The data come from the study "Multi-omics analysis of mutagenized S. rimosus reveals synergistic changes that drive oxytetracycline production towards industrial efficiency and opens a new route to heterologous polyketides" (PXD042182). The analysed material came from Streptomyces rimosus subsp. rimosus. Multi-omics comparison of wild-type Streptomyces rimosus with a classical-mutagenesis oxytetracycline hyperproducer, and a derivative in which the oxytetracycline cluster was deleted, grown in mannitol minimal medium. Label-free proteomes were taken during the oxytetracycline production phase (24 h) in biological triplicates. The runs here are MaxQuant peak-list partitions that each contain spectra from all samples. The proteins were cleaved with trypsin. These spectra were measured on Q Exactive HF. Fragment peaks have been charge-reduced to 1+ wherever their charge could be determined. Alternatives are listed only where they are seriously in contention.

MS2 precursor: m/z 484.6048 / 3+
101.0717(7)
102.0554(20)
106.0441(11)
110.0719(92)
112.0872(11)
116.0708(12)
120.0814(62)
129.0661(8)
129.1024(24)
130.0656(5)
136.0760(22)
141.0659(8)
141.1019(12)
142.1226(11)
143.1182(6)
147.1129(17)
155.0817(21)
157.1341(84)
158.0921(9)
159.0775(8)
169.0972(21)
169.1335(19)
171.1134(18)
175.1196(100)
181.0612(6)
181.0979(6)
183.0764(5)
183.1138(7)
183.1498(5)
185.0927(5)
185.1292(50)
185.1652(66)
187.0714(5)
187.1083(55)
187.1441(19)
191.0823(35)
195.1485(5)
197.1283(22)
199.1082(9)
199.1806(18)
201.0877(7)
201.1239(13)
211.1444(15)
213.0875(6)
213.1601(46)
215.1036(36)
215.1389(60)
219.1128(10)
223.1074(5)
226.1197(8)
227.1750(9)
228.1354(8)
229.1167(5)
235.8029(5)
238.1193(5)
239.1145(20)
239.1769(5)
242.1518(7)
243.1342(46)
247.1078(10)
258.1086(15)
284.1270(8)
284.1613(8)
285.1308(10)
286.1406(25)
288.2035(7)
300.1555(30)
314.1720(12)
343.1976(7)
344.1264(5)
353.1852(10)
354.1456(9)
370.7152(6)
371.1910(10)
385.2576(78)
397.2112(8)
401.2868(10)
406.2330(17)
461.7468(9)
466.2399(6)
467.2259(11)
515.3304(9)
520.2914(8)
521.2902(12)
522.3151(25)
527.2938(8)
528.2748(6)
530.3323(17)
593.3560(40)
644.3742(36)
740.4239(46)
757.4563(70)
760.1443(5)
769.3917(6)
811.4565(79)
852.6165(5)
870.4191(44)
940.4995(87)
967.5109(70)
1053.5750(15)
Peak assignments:
- imm. E, 102.0554
- imm. H, 110.0719
- imm. R-NH3, 112.0872
- imm. F, 120.0814
- a2+, 157.1341
- y1-NH3+, 158.0921
- y1+, 175.1196
- b2+, 185.1292
- internal-ADV, 286.1406
- y2+, 288.2035
- b3+, 300.1555
- internal-LEA, 314.1720
- y6++, 370.7152
- y3+, 385.2576
- y7++, 406.2330
- y8-H2O++, 461.7468
- y4+, 522.3151
- y9++, 527.2938
- y5+, 593.3560
- y6+, 740.4239
- y7+, 811.4565
- y8+, 940.4995
- y9+, 1053.5750
Sequence: LADVLEAFAHPIR
Confidence: high
PTMs: none; Elemental formula: C67H106N18O18; Calculated monoisotopic mass: 1450.7932 Da; Precursor mass error: -0.5 ppm; Species: Streptomyces rimosus; Order taken from the database: L1-A2